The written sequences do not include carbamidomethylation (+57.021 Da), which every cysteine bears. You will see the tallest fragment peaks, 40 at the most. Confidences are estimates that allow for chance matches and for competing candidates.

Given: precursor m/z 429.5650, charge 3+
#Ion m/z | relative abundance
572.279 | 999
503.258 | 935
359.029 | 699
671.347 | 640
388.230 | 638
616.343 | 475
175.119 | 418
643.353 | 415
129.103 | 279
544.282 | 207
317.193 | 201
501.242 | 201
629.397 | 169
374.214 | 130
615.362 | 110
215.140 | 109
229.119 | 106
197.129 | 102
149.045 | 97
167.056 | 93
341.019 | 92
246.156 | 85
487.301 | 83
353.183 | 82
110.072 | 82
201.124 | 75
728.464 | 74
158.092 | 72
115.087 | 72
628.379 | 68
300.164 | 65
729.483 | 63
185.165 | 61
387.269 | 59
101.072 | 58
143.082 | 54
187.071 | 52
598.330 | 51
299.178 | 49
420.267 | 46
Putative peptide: TRGDAAVLDAAAR (99%)
Modified residues: none
Error: -0.5 ppm
Bond coverage: 9 of 12
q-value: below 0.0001
Source protein: Histidinol dehydrogenase (hisD, Q0RFU6)
Precursor neutral mass: 1285.673 Da
Annotated peaks: 175.119 is y1, 246.156 is y2, 317.193 is y3, 388.230 is y4, 503.258 is y5, 616.343 is y6, 158.092 is b3²⁺, 501.242 is b5, 572.279 is b6, 671.347 is b7, 300.164 is y3-NH3, 598.330 is y6-H2O, 544.282 is a6, 643.353 is a7, 115.087 is internal AA-CO, 143.082 is internal AA, 187.071 is internal DA, 201.124 is internal LD-CO, 229.119 is internal LD

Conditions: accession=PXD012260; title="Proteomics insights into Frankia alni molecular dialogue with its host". The sample under study is from Frankia alni ACN14a. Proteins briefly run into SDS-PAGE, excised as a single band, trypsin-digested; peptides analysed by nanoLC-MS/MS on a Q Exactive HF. The sample: strain: ACN14a. Proteins were subjected to digestion with trypsin.